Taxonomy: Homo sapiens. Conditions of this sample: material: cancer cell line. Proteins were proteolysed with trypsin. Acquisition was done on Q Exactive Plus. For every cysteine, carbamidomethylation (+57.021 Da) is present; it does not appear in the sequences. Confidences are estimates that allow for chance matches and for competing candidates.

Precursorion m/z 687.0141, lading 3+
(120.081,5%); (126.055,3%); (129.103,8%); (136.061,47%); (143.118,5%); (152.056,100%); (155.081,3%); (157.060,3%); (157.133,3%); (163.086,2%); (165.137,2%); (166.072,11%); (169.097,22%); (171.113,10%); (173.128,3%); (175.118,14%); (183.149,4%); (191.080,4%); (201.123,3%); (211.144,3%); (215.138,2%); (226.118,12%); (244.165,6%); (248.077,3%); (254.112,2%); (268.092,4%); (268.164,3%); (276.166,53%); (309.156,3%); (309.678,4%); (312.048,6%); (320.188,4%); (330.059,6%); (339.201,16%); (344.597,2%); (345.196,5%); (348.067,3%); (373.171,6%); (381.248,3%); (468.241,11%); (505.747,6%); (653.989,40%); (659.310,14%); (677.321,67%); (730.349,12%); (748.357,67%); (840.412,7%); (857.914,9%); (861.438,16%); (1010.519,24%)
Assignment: VAPLQEGSIDSTLAGTQDTR
Reliability: 0.90
PTMs: none | Error: -1.2 ppm | Bond coverage: 10 of 19 | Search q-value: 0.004 | Species: Homo sapiens | Specificity: one end was not made by the enzyme | Residues whose order the peaks leave open: Q5-D10, S11-T12, G15-D18
Marked peaks:
| m/z | ion |
|---|---|
| 143.12 | a2 |
| 169.10 | int. AP |
| 171.11 | b2 |
| 173.13 | int. SI-CO |
| 175.12 | y1 |
| 183.15 | int. PL-CO |
| 201.12 | int. SI |
| 211.14 | int. PL |
| 215.14 | int. TL |
| 268.16 | b3 |
| 276.17 | y2 |
| 339.20 | int. PLQ |
| 373.17 | int. GSID |
| 381.25 | b4 |
| 468.24 | int. PLQE |
| 653.99 | y19^3 |
| 659.31 | y6-H2O |
| 677.32 | y6 |
| 730.35 | y7-H2O |
| 748.36 | y7 |
| 861.44 | y8 |
| 1010.52 | b10 |